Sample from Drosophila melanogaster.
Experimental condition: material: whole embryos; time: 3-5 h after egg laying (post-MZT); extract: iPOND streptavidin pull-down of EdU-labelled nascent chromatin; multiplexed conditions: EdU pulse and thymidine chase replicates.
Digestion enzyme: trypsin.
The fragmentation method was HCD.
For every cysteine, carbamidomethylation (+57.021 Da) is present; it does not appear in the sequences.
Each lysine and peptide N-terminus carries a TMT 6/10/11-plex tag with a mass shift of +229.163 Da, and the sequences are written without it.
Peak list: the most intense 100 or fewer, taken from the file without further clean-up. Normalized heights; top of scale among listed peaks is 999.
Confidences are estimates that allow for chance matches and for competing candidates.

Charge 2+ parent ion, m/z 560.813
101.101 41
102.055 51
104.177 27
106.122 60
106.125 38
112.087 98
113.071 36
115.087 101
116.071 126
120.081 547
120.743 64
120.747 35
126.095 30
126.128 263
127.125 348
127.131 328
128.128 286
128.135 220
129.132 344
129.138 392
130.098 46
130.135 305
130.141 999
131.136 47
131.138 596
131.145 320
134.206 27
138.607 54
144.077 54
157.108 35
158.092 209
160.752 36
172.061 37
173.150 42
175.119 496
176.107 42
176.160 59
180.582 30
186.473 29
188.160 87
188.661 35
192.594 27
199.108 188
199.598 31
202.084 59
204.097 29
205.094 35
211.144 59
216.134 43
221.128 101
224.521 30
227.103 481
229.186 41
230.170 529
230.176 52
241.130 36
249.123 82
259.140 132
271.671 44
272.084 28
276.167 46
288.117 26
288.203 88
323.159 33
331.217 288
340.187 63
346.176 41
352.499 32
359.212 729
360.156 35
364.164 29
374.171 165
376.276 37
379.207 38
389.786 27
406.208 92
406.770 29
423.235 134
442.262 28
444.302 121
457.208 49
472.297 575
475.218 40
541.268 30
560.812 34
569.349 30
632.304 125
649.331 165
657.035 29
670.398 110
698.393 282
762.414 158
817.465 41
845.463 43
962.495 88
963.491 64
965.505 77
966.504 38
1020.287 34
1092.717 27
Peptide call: ELPEFTR
Assignment confidence: 0.99
Modifications: only the fixed ones; Elemental formula: C48[13C]4H82N11[15N]O15; Intensity explained: 81%; Backbone bonds with an ion: 6 of 6; Precursor neutral mass: 1119.611 Da
Interpreted peaks: 175.119 y1 | 276.167 y2 | 423.235 y3 | 649.331 y5 | 762.414 y6 | 359.212 b1 | 472.297 b2 | 569.349 b3 | 698.393 b4 | 845.463 b5 | 157.108 y1-H2O | 158.092 y1-NH3 | 259.140 y2-NH3 | 406.208 y3-NH3 | 632.304 y5-NH3 | 331.217 a1 | 444.302 a2 | 670.398 a4 | 817.465 a5 | 560.812 prec(2+) | 199.108 PE-CO internal | 211.144 LP internal | 221.128 FT-CO internal | 227.103 PE internal | 249.123 FT internal | 340.187 LPE internal | 374.171 PEF internal | 475.218 PEFT internal | 102.055 imm E | 112.087 imm R-NH3 | 120.081 imm F | 230.170 cleaved tag | 126.128 reporter ion | 127.125 reporter ion | 127.131 reporter ion | 128.128 reporter ion | 128.135 reporter ion | 129.132 reporter ion | 129.138 reporter ion | 130.135 reporter ion | 130.141 reporter ion | 131.136 reporter ion | 131.138 reporter ion | 131.145 reporter ion